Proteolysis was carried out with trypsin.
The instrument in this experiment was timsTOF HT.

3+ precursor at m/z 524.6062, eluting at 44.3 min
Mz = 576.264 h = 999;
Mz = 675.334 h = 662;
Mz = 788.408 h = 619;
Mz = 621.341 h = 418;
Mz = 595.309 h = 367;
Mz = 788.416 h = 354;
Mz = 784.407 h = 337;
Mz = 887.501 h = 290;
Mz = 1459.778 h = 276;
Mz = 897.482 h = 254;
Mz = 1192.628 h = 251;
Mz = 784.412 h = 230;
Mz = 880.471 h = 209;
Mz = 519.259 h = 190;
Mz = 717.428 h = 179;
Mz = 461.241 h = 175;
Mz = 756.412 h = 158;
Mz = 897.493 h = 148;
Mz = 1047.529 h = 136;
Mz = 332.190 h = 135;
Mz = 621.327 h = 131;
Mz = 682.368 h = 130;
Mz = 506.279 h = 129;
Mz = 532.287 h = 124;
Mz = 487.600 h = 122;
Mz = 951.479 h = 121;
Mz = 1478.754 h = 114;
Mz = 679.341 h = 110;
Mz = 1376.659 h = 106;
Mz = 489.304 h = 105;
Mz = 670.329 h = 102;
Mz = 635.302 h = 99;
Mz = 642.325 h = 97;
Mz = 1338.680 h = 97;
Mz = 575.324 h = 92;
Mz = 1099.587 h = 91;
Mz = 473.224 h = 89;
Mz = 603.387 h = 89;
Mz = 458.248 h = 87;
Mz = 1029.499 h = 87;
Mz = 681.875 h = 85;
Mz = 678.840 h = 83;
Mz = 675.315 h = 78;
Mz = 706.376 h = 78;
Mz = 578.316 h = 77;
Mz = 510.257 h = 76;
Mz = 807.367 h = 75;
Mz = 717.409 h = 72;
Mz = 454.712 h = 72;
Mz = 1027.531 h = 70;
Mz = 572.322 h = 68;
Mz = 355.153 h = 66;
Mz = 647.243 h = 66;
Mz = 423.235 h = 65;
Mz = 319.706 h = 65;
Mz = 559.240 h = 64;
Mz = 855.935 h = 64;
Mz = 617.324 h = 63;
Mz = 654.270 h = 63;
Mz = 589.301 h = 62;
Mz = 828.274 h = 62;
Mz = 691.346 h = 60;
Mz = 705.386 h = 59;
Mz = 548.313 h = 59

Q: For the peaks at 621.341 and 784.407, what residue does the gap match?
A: Here the gap is 163.066, a match for tyrosine (Y) with its residue mass of 163.063.

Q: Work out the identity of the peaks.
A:
y5	576.264
y6	675.334
b5	621.341
y7	788.416
b6	784.407
b7	897.482
b7-NH3	880.471
y4	461.241
a6	756.412
y3	332.190
b4-H2O	506.279
y8	951.479
y5-NH3	559.240
y10-H2O++	589.301

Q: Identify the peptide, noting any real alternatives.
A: KFTFPYLVDEGQK, probability 0.99

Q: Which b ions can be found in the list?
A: b5, b6 and b7.

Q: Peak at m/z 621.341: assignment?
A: At m/z 621.341: b5, corresponding to the first 5 residues (KFTFP), charge 1+.

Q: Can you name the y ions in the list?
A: y3, y4, y5, y6, y7 and y8.